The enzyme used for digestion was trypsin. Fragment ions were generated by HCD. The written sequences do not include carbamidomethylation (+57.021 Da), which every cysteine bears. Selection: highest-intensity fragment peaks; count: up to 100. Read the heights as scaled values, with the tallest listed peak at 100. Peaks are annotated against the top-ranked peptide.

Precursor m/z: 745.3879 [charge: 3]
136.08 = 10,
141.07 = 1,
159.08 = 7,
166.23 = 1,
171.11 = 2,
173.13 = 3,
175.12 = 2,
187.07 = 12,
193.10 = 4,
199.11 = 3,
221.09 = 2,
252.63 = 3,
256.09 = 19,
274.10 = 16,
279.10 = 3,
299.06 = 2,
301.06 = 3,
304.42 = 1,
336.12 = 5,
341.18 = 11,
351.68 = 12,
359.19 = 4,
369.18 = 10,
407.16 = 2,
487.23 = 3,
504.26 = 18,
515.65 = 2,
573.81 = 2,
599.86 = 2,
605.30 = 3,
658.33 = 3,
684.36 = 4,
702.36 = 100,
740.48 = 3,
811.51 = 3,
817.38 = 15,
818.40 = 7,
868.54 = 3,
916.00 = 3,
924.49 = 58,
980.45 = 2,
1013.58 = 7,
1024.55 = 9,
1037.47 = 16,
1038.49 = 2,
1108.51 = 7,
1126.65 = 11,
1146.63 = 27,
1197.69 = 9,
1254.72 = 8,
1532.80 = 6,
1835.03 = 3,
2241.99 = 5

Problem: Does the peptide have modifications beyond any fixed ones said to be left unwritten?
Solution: The answer is no.

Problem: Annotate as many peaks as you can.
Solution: 175.12 [y1 +R] | 504.26 [y4 +PTM] | 252.63 [y4^2] | 605.30 [y5 +T] | 702.36 [y6 +P] | 351.68 [y6^2] | 817.38 [y7 +D] | 980.45 [y8 +Y] | 1037.47 [y9 +G] | 1108.51 [y10 +A] | 924.49 [y16^2] | 1024.55 [y18^2 +SI] | 187.07 [b2 +GE] | 274.10 [b3 +S] | 1013.58 [b9] | 1197.69 [b11 +LA] | 1254.72 [b12 +G] | 1532.80 [b14 +YD] | 487.23 [y4-17] | 256.09 [b3-18] | 369.18 [b4-18] | 159.08 [a2] | 171.11 [int. PT-28] | 193.10 [int. GY-28] | 199.11 [int. PT] | 221.09 [int. GY] | 279.10 [int. YD] | 336.12 [int. GYD] | 407.16 [int. AGYD] | 740.48 [int. PIRLFL] | 136.08 [immonium Y]

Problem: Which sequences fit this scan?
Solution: GESIPIRLFLAGYDPTPTMR, probability 99%

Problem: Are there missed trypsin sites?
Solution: Missed cleavage count: 1; located after R7.

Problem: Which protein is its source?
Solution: Vacuolar protein sorting-associated protein 26A (VPS26A, O75436), residues 243 to 262.

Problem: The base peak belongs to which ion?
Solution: m/z 702.36 is assigned as y6, that is, the last 6 residues (PTPTMR), charge 1+.

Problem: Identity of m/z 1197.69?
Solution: m/z: 1197.69 | Ion: b11 | Description: the first 11 residues (GESIPIRLFLA), charge 1+